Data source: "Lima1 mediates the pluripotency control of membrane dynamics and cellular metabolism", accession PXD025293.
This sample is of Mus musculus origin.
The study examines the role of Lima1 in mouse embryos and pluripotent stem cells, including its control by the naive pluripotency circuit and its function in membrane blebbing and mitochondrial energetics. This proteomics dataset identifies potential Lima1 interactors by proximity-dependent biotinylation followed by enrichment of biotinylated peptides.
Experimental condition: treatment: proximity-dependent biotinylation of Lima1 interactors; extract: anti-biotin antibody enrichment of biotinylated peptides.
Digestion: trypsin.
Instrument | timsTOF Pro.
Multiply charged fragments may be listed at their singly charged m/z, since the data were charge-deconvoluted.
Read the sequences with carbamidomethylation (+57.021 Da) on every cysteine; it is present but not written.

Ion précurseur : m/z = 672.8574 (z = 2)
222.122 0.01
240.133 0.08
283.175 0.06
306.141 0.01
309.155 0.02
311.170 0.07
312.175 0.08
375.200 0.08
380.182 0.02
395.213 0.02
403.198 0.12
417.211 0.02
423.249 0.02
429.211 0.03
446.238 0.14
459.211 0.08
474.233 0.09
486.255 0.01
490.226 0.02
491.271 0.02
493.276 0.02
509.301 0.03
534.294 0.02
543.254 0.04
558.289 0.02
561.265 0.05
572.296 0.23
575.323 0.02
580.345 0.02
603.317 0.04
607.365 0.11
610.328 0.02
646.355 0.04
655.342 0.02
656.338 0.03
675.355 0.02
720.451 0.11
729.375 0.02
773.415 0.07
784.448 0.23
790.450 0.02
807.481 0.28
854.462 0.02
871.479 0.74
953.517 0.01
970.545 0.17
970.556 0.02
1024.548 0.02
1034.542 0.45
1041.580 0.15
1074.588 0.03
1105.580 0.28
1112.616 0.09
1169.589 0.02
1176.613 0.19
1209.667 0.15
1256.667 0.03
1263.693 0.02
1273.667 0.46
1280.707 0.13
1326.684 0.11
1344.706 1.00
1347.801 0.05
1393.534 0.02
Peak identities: {"y2 +HR": 312.175, "y3 +M[Oxidation]": 459.211, "y4 +I": 572.296, "y6 +LV": 784.448, "y7 +S": 871.479, "y8 +Y": 1034.542, "y9 +A": 1105.580, "y10 +A": 1176.613, "y11 +P": 1273.667, "b3 +APA": 240.133, "b4 +A": 311.170, "b5 +Y": 474.233, "b6 +S": 561.265, "b8 +LV": 773.415, "y3-CH4SO": 395.213, "y5-CH4SO": 607.365, "y6-CH4SO": 720.451, "y7-CH4SO": 807.481, "y8-CH4SO": 970.545, "y9-CH4SO": 1041.580, "y10-CH4SO": 1112.616, "y11-CH4SO": 1209.667, "b3-H2O": 222.122, "b6-H2O": 543.254, "b7-H2O": 656.338, "a4": 283.175, "a5": 446.238, "prec": 1344.706, "internal AAY": 306.141, "internal PAAY": 403.198, "internal PAAYS": 490.226}
Rank 1: APAAYSLVIM[Oxidation]HR - high
Mods: oxidation on M10
Elemental formula: C60H97N17O16S
Theoretical neutral mass: 1343.7020 Da
Error: -1.3 ppm
Backbone bonds with an ion: 9 of 11
From protein: Amidophosphoribosyltransferase (Ppat, Q8CIH9)
Organism: Mus musculus
Observed mass: 1343.700 Da
Specificity: one end was not made by the enzyme